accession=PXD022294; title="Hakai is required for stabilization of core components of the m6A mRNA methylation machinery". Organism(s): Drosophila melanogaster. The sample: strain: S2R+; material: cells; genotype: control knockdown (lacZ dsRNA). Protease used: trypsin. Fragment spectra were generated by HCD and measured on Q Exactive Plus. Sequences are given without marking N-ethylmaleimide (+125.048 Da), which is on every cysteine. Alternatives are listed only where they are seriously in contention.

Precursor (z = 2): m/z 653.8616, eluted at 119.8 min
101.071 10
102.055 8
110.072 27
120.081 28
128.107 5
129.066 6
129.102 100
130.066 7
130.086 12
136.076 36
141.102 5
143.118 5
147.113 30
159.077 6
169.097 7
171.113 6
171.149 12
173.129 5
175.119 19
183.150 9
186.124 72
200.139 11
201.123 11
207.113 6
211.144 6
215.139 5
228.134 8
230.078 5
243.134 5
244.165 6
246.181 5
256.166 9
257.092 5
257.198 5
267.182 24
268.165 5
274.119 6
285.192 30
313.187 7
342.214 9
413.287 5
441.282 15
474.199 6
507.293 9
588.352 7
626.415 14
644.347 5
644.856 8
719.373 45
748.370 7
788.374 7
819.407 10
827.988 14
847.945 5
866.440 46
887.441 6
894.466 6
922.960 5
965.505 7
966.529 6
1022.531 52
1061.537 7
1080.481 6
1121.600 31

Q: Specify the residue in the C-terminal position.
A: Lysine (K).

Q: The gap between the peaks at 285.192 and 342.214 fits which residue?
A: Between the peaks lies a gap of 57.022, matching glycine (G), for which the residue mass is 57.021.

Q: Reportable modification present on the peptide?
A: No, none.

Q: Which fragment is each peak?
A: {"147.11": "y1", "246.18": "y2", "507.29": "y4", "719.37": "y6", "866.44": "y7", "965.51": "y8", "1022.53": "y9", "1121.60": "y10", "186.12": "b2", "285.19": "b3", "342.21": "b4", "441.28": "b5", "588.35": "b6", "1061.54": "b10", "129.10": "y1-H2O", "130.09": "y1-NH3", "169.10": "b2-NH3", "267.18": "b3-H2O", "268.17": "b3-NH3", "257.20": "a3", "413.29": "a5", "644.86": "parent-H2O²⁺", "230.08": "int. DN", "256.17": "int. VGV", "474.20": "int. FPDN", "120.08": "imm(F)"}

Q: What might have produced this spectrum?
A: GKVGVFPDNFVK - 99%

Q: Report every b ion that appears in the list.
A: b2, b3, b4, b5, b6 and b10.